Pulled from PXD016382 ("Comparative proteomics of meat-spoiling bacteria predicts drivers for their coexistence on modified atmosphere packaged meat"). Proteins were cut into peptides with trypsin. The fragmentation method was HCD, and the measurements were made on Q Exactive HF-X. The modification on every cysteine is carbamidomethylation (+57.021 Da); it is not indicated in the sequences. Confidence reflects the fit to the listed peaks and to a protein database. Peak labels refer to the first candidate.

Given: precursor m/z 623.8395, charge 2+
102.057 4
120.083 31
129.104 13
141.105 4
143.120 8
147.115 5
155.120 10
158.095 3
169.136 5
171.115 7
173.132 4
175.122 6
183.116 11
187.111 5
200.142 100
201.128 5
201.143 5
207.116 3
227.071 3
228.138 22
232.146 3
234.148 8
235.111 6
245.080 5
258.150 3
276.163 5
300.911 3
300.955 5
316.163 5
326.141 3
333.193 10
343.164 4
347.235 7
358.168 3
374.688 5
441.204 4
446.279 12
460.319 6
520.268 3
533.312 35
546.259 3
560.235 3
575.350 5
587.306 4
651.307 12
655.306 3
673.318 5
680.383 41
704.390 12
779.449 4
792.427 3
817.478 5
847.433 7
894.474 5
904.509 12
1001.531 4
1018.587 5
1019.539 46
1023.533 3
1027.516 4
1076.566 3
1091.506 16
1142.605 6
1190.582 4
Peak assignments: 102.057: immonium E, 129.104: y1-H2O, 147.115: y1, 173.132: internal-SI-CO, 183.116: internal-SI-H2O, 200.142: a2, 201.128: internal-SI, 227.071: internal-ED-H2O, 228.138: b2, 234.148: y2, 245.080: internal-ED, 326.141: b3-NH3, 343.164: b3, 347.235: y3, 358.168: internal-IED, 460.319: y4, 575.350: y5, 655.306: b6-NH3, 704.390: y6, 817.478: y7, 904.509: y8, 1001.531: y9-H2O, 1019.539: y9
Shortlist:
1. NIN[+0.9840]SIEDLLSK 0.99
Formula: C53H91N13O21; Theoretical neutral mass: 1245.6452 Da; Cleavages seen: 9 of 10; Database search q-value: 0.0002; Precursor neutral mass: 1245.664 Da; Order not shown by the fragments: N1-I2